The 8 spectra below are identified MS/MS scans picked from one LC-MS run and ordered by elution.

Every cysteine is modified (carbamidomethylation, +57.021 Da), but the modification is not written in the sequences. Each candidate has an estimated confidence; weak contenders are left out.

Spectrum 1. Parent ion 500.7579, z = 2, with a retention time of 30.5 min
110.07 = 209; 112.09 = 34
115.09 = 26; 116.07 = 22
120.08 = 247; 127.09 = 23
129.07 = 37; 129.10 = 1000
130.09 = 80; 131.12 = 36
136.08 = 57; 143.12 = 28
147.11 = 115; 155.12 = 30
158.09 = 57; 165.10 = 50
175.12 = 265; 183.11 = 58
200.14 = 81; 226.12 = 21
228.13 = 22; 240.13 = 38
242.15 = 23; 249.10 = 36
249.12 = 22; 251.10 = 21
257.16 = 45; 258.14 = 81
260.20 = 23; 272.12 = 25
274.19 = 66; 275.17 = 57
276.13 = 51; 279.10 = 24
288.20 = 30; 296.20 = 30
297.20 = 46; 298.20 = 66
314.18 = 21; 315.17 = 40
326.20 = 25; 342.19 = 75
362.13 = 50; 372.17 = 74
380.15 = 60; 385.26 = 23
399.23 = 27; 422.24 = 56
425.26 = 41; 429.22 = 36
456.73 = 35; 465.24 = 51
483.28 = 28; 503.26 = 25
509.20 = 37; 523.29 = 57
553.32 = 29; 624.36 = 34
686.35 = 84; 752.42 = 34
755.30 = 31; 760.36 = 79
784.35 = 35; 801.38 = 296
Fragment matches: y1 +K = 147.11, y2 +Q = 275.17, y3 +F = 422.24, y4 +T = 523.29, y5 +Y = 686.35, y6 +D = 801.38, y7++ +K = 465.24, b2 +AK = 200.14, b3 +D = 315.17, y1-H2O = 129.10, y1-NH3 = 130.09, y2-H2O = 257.16, y2-NH3 = 258.14, y6-NH3 = 784.35, y7-NH3++ = 456.73, b2-NH3 = 183.11, int DYT-H2O = 362.13, int DYT = 380.15, imm(F) = 120.08, imm(Y) = 136.08
Sequence: AKDYTFQK
Confidence: 99%
Lower-ranked matches: none
Matched intensity: 57%
Precursor neutral mass: 999.501 Da

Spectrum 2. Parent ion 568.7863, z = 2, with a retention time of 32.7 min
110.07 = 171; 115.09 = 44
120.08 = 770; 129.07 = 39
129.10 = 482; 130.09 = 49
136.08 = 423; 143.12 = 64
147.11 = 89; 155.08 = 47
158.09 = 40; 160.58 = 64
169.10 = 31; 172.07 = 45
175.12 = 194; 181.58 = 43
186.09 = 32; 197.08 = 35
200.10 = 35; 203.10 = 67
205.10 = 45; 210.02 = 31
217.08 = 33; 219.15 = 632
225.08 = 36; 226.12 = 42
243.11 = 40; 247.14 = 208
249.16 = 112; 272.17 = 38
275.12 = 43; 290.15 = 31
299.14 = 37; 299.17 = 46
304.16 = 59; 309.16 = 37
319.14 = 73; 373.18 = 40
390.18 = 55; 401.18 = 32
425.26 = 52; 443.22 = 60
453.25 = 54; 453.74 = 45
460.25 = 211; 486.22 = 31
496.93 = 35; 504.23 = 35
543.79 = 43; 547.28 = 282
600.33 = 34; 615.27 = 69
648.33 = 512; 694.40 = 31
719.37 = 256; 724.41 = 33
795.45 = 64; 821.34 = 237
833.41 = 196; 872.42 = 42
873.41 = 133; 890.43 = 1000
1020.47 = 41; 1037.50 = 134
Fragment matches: y1 +R = 175.12, y4 +PST = 460.25, y5 +S = 547.28, y6 +T = 648.33, y7 +A = 719.37, y8 +N = 833.41, y9 +G = 890.43, y10 +F = 1037.50, b2 +VF = 247.14, b3 +G = 304.16, y1-NH3 = 158.09, y4-NH3 = 443.22, y9-H2O = 872.42, y9-NH3 = 873.41, y10-NH3 = 1020.47, b4-NH3 = 401.18, a2 = 219.15, int GN = 172.07, int NA = 186.09, int FG = 205.10, int GNA = 243.11, int FGN = 319.14, int FGNA = 390.18, imm(F) = 120.08
Sequence: VFGNATSPSTR
Confidence: 99%
Lower-ranked matches: none
Matched intensity: 63%
Precursor neutral mass: 1135.558 Da

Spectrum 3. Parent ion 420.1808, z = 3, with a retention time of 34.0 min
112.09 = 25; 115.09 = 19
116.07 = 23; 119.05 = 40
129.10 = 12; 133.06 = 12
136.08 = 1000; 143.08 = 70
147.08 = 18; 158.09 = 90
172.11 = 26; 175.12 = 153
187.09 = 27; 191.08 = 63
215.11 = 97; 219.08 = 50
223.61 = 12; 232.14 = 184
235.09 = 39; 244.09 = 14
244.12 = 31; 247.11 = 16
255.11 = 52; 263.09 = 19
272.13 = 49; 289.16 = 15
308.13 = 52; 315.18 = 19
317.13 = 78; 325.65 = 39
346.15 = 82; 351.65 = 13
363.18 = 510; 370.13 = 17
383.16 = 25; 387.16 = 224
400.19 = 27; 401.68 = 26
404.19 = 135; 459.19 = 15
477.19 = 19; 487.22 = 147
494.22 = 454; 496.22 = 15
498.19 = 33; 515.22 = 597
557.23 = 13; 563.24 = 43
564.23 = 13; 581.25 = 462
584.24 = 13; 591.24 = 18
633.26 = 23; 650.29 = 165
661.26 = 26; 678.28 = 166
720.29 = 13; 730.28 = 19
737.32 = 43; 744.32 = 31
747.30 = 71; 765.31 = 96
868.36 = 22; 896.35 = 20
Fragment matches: y1 +R = 175.12, y2 +G = 232.14, y3 +M = 363.18, y4 +M = 494.22, y5 +S = 581.25, y6 +Y = 744.32, b2 +DR = 272.13, b3 +D = 387.16, b4 +Q = 515.22, b5 +Y = 678.28, b6 +S = 765.31, b6++ = 383.16, b7 +M = 896.35, y1-NH3 = 158.09, y2-NH3 = 215.11, y3-NH3 = 346.15, y4-NH3 = 477.19, y5-H2O = 563.24, y5-NH3 = 564.23, b2-NH3 = 255.11, b3-NH3 = 370.13, b4-NH3 = 498.19, b5-NH3 = 661.26, b6-H2O = 747.30, a4 = 487.22, a5 = 650.29, a6 = 737.32, a7 = 868.36, int SM-CO = 191.08, int SM = 219.08, int MM-CO = 235.09, int DQ = 244.09, int MM = 263.09, int RDQ = 400.19, imm(R-NH3) = 112.09, imm(Y) = 136.08
Sequence: DRDQYSMMGR
Confidence: 99%
Lower-ranked matches: none
Matched intensity: 86%
Precursor neutral mass: 1257.521 Da

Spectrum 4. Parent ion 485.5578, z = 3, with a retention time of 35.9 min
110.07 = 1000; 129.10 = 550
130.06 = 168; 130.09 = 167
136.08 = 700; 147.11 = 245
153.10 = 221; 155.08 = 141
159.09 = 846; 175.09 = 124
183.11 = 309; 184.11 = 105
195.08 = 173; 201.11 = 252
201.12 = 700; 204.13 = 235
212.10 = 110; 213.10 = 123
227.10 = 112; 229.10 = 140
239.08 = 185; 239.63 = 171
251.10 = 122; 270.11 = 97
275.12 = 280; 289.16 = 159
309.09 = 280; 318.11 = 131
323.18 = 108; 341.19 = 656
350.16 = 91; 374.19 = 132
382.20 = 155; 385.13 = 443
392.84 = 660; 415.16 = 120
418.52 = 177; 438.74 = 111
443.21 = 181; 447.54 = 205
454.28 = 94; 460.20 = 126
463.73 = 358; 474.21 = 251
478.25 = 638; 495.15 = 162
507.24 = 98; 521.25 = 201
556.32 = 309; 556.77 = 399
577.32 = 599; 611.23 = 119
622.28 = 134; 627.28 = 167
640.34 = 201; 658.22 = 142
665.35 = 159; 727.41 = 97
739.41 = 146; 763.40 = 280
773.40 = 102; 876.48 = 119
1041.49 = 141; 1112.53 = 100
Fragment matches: y1 +K = 147.11, y2 +G = 204.13, y3 +H = 341.19, y4 +H = 478.25, y4++ = 239.63, y5 +V = 577.32, y5++ = 289.16, y6 +W = 763.40, y6++ = 382.20, y7++ +Y = 463.73, y8 +D = 1041.49, y8++ = 521.25, y9 +A = 1112.53, y9++ = 556.77, y10++ +M = 622.28, y11+++ +P = 447.54, b2 +NP = 212.10, y1-H2O = 129.10, y1-NH3 = 130.09, y3-H2O = 323.18, b2-NH3 = 195.08, a2 = 184.11, int PM-CO = 201.11, int PM = 229.10, int HH = 275.12, int MAD = 318.11, int VHH = 374.19, int PMAD = 415.16, imm(H) = 110.07, imm(Y) = 136.08, imm(W) = 159.09
Sequence: NPMADYWVHHGK
Confidence: 99%
Lower-ranked matches: none
Matched intensity: 59%
Precursor neutral mass: 1453.652 Da

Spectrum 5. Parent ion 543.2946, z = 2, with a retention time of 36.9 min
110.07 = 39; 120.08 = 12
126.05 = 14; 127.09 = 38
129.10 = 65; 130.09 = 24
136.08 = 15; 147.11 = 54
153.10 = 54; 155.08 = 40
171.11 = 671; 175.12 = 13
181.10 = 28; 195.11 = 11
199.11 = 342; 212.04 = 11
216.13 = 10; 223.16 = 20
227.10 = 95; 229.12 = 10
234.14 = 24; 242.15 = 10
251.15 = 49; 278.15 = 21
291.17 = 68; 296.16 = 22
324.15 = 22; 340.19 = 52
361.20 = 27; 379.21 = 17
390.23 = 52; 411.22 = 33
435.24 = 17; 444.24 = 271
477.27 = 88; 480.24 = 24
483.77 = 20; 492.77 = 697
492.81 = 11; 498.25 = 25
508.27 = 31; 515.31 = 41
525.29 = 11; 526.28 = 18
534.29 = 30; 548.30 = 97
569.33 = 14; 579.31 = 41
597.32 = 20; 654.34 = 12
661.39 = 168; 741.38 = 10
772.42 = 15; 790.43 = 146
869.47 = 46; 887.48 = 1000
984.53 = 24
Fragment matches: y1 +K = 147.11, y2 +S = 234.14, y3 +G = 291.17, y4 +V = 390.23, y5 +S = 477.27, y6 +A = 548.30, y7 +L = 661.39, y8 +E = 790.43, y9 +P = 887.48, y9++ = 444.24, y10 +P = 984.53, y10++ = 492.77, b2 +TP = 199.11, b3 +P = 296.16, y1-H2O = 129.10, y1-NH3 = 130.09, y2-H2O = 216.13, y8-H2O = 772.42, y9-H2O = 869.47, y9-H2O++ = 435.24, y10-H2O++ = 483.77, b2-H2O = 181.10, b3-H2O = 278.15, a2 = 171.11, precursor-H2O++ = 534.29, int PP = 195.11, int PE = 227.10, int PPE = 324.15, int PEL = 340.19, int PELA = 411.22, int PPELA = 508.27, int PELASV = 597.32
Sequence: TPPELASVGSK
Confidence: 99%
Lower-ranked matches: none
Matched intensity: 88%
Precursor neutral mass: 1084.575 Da

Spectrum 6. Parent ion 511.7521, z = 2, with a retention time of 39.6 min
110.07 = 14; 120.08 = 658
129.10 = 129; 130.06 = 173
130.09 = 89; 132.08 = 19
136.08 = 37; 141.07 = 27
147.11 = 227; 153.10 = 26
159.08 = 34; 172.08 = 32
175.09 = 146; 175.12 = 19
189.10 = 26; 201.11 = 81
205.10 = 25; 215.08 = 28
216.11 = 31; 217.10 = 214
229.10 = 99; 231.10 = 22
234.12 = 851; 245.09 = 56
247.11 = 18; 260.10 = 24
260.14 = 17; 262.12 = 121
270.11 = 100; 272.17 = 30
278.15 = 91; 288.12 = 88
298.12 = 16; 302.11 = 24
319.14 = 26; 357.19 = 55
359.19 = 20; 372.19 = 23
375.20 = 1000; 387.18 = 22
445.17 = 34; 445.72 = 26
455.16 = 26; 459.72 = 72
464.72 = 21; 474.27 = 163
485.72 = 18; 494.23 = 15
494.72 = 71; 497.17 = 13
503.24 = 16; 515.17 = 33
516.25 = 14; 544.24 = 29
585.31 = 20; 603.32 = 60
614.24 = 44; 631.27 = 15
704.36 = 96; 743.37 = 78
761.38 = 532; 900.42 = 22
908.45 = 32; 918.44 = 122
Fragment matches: y1 +K = 147.11, y2 +M = 278.15, y3 +P = 375.20, y4 +V = 474.27, y5 +E = 603.32, y6 +T = 704.36, y7 +G = 761.38, y8 +F = 908.45, b2 +NF = 262.12, b3 +G = 319.14, y1-H2O = 129.10, y1-NH3 = 130.09, y2-H2O = 260.14, y3-H2O = 357.19, y5-H2O = 585.31, y7-H2O = 743.37, y7-H2O++ = 372.19, y8-H2O++ = 445.72, b2-NH3 = 245.09, b3-NH3 = 302.11, b6-NH3 = 631.27, a2 = 234.12, precursor-NH3++ = 503.24, int GT-H2O = 141.07, int GT = 159.08, int PM-CO = 201.11, int FG = 205.10, int PM = 229.10, int TE = 231.10, int GTE-H2O = 270.11, int GTE = 288.12, int GTEV = 387.18, imm(F) = 120.08
Sequence: NFGTEVPMK
Confidence: 99%
Lower-ranked matches: none
Matched intensity: 78%
Precursor neutral mass: 1021.490 Da

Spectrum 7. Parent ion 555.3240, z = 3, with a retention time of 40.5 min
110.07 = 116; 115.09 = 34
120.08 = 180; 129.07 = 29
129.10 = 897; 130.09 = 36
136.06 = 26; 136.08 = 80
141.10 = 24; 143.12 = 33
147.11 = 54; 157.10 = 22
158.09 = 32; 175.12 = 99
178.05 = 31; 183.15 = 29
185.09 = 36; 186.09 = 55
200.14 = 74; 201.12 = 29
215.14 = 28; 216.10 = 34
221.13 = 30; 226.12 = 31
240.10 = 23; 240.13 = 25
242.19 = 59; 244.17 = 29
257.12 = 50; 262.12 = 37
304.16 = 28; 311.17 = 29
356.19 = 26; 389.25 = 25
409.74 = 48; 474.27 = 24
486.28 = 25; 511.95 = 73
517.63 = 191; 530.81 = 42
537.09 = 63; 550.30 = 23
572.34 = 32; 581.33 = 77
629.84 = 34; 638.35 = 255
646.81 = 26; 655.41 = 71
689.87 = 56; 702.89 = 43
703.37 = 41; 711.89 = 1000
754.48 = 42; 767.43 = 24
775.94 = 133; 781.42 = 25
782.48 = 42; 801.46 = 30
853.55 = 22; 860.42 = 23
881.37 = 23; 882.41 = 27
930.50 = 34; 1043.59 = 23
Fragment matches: y1 +R = 175.12, y7++ = 409.74, y9++ +LE = 530.81, y11++ +NT = 638.35, y12++ +F = 711.89, y13++ +K = 775.94, y13+++ = 517.63, b2 +IK = 242.19, b3 +F = 389.25, b8++ = 474.27, b10++ +TL = 581.33, y1-NH3 = 158.09, y7-NH3 = 801.46, y9-NH3 = 1043.59, y11-NH3++ = 629.84, y12-H2O++ = 702.89, y12-NH3++ = 703.37, y13-NH3++ = 767.43, b4-NH3 = 486.28, b8-NH3 = 930.50, int TL = 215.14, int NT = 216.10, int FN = 262.12, imm(F) = 120.08
Sequence: IKFNTLETTLTRAR
Confidence: 90%
Lower-ranked matches: none
Matched intensity: 51%
Precursor neutral mass: 1662.950 Da

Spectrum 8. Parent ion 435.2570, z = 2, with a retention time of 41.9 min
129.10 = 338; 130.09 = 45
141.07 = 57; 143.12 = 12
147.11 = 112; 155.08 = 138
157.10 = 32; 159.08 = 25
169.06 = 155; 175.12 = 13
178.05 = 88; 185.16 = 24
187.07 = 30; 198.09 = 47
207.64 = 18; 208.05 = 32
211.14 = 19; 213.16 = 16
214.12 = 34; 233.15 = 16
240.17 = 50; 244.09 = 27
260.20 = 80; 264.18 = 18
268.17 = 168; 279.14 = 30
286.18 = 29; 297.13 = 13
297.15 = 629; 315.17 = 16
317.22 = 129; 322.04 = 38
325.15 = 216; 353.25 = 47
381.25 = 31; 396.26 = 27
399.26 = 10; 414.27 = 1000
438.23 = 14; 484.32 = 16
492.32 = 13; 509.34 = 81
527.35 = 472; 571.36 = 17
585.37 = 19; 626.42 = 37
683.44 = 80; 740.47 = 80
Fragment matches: y1 +K = 147.11, y2 +I = 260.20, y3 +G = 317.22, y4 +P = 414.27, y4++ = 207.64, y5 +L = 527.35, y5++ = 264.18, y6 +V = 626.42, y7 +G = 683.44, y8 +G = 740.47, b2 +EG = 187.07, b3 +G = 244.09, y1-H2O = 129.10, y1-NH3 = 130.09, y4-H2O = 396.26, b2-H2O = 169.06, b4-H2O = 325.15, b5-H2O = 438.23, a2 = 159.08, int PG = 155.08, int GV = 157.10, int VL-CO = 185.16, int LP = 211.14, int VL = 213.16, int GGV = 214.12, int LPG = 268.17, int LPGI = 381.25
Sequence: EGGVLPGIK
Confidence: 99%
Lower-ranked matches: none
Matched intensity: 73%
Precursor neutral mass: 868.499 Da

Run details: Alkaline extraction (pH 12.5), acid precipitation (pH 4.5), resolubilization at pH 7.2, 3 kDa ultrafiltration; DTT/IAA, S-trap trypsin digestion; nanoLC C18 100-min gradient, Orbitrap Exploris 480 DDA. Recorded for this sample: organism: Brassica napus; material: rapeseed protein isolate; extract: alkaline extraction, acid precipitation, soluble at pH 7.2, ultrafiltration 3 kDa. The protease here was trypsin. MS/MS on Orbitrap Exploris 480, fragmentation by HCD.